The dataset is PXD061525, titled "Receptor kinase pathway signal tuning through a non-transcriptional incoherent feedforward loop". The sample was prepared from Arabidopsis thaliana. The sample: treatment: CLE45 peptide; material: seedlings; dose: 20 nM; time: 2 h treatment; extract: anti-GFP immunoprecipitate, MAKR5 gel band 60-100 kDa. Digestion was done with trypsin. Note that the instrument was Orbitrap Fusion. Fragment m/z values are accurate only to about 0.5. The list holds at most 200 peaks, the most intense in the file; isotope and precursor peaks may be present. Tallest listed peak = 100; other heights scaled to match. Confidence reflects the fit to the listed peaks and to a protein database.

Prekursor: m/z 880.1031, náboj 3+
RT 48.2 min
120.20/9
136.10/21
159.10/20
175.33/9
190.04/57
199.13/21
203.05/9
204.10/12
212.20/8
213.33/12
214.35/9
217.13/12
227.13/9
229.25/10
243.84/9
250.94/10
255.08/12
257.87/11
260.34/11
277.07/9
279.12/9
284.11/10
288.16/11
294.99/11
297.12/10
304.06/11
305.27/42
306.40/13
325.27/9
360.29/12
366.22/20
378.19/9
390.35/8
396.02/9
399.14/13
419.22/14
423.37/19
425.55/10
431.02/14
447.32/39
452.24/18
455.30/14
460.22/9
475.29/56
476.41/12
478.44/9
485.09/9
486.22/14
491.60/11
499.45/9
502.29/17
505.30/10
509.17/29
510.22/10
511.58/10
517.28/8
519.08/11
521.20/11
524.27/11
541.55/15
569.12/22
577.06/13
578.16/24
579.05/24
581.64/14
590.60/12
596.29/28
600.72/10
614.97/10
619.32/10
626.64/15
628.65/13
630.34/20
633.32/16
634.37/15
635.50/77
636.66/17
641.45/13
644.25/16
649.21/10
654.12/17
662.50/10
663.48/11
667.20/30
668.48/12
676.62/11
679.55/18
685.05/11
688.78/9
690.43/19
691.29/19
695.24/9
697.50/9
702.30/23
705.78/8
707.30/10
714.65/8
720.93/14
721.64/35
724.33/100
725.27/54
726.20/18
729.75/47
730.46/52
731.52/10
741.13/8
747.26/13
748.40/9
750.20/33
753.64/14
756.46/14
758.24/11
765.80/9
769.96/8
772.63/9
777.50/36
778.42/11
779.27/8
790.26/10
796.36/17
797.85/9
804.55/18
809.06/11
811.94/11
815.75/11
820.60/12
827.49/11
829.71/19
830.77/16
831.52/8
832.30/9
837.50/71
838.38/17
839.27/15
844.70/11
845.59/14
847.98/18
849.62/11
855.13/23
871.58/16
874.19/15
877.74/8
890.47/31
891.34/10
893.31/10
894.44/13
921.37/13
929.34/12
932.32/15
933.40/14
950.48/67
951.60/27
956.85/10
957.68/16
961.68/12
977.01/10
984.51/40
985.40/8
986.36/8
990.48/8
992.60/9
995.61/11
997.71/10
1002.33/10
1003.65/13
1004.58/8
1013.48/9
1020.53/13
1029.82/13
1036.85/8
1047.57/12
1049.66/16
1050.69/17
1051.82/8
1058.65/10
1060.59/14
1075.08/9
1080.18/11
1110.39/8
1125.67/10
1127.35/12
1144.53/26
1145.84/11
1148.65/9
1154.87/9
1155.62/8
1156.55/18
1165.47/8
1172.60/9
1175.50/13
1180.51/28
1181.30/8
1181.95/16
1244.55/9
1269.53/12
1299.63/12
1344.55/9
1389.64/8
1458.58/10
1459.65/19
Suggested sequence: (+42.01)-M(+15.99)NPTQKPEPVYDMVILGASGFTGK
Assignment confidence: near certain, 99%
Also possible: none found
Elemental formula: C117H184N28O37S2
Monoisotopic mass: 2637.2819 Da
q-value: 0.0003
From protein: Probable mitochondrial saccharopine dehydrogenase-like oxidoreductase At5g39410 (At5g39410, Q8LGI2)
Species: Arabidopsis thaliana
Neutral mass: 2637.287 Da
Peak labels:
m/z 136.10: immonium Y
m/z 190.04: b1
m/z 204.10: y2
m/z 304.06: b2
m/z 305.27: y3
m/z 452.24: y4
m/z 502.29: b4
m/z 509.17: y5
m/z 510.22: y5+i
m/z 596.29: y6
m/z 630.34: b5
m/z 667.20: y7
m/z 724.33: y8
m/z 725.27: y8+i
m/z 729.75: b12^2 or y14^2
m/z 758.24: b6
m/z 837.50: y9
m/z 838.38: y9+i
m/z 950.48: y10
m/z 951.60: y10+i
m/z 984.51: b8
m/z 985.40: b8+i
m/z 1049.66: y11
m/z 1180.51: b10 or y12
m/z 1458.58: b12 or y14